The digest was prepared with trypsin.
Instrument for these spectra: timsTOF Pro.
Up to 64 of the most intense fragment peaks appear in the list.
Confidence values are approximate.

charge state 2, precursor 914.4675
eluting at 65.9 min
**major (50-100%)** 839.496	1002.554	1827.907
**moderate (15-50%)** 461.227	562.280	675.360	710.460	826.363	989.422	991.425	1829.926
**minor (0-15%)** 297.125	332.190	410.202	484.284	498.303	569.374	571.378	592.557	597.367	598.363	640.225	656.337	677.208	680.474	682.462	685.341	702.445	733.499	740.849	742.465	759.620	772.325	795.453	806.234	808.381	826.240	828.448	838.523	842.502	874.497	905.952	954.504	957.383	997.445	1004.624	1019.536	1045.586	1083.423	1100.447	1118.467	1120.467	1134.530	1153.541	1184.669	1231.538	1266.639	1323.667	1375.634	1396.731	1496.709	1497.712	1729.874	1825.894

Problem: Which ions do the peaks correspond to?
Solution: {"y3": 332.190, "y4": 461.227, "b4": 484.284, "int LRDL": 498.303, "y5": 562.280, "a5": 569.374, "b5": 597.367, "y6": 675.360, "b6": 710.460, "y13²⁺": 808.381, "y7": 826.363, "b7": 839.496, "parent-NH3²⁺": 905.952, "y8": 989.422, "b8": 1002.554, "y9-H2O": 1100.447, "y9": 1118.467, "b9": 1153.541, "y10": 1231.538, "b10": 1266.639, "b12": 1496.709, "b12 M+1": 1497.712, "parent": 1827.907}

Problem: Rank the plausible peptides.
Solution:
1. VLRDLIEYC(+47.98)LTEGQK (good)

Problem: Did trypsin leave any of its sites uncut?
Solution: 1 altogether: after R3.

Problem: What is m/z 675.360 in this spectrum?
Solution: m/z 675.360, ion y6, the last 6 residues (LTEGQK), charge 1+.

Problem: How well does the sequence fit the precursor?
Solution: Computed m/z 914.4615, giving +6.6 ppm error.

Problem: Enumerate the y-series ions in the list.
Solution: y3, y4, y5, y6, y7, y8, y9, y10 and y13.